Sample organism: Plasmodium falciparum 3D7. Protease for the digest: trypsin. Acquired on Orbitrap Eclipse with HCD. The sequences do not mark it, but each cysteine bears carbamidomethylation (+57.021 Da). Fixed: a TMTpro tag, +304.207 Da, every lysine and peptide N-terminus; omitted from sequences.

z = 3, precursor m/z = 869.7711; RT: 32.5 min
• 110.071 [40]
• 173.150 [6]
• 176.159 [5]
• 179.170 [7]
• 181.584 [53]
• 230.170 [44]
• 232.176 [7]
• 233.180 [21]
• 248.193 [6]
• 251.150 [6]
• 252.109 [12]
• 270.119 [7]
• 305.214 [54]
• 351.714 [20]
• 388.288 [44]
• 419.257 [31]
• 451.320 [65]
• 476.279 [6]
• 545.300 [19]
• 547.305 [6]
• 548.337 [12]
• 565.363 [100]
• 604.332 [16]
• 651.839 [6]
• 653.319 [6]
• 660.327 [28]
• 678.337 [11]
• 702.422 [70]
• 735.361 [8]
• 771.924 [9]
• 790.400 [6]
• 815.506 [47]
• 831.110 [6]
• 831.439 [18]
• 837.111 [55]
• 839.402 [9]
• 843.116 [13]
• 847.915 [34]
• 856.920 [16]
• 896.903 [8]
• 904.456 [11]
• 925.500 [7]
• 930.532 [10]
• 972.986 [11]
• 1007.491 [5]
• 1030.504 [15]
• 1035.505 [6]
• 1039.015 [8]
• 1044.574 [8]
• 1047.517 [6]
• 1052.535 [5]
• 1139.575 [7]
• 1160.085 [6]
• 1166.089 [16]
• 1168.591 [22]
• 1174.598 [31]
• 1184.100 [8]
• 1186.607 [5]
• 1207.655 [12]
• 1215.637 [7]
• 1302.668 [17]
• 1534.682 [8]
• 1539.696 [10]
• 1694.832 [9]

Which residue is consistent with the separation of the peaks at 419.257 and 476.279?
The separation is 57.022, consistent with glycine (G) at residue mass 57.021.

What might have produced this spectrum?
NGS[Phospho]DKDSGNNDIHNK
Confidence: high
Competing matches: none close

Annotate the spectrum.
imm(H) at 110.071; int. IH at 251.150; int. HN at 252.109; tag ion at 305.214; y3(2+) at 351.714; b1 at 419.257; y1 at 451.320; b2 at 476.279; b3-H3PO4 at 545.300; y2-NH3 at 548.337; y2 at 565.363; b6-H3PO4(2+) at 604.332; y9(2+) at 651.839; b6(2+) at 653.319; b4-H3PO4 at 660.327; y3 at 702.422; b10-H3PO4(2+) at 790.400; y4 at 815.506; precursor-H3PO4(3+) at 837.111; b11-H3PO4(2+) at 847.915; b11(2+) at 896.903; b12-H3PO4(2+) at 904.456; y11(2+) at 925.500; y5 at 930.532; b13-H3PO4(2+) at 972.986; y6 at 1044.574; b6-H3PO4 at 1207.655; y8 at 1215.637; y9 at 1302.668; b11-H3PO4 at 1694.832

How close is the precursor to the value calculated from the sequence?
The error is +0.3 ppm relative to the theoretical m/z of 869.7709.

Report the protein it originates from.
carnosine N-methyltransferase (PF3D7_0309300, O77329), residues 321 to 335.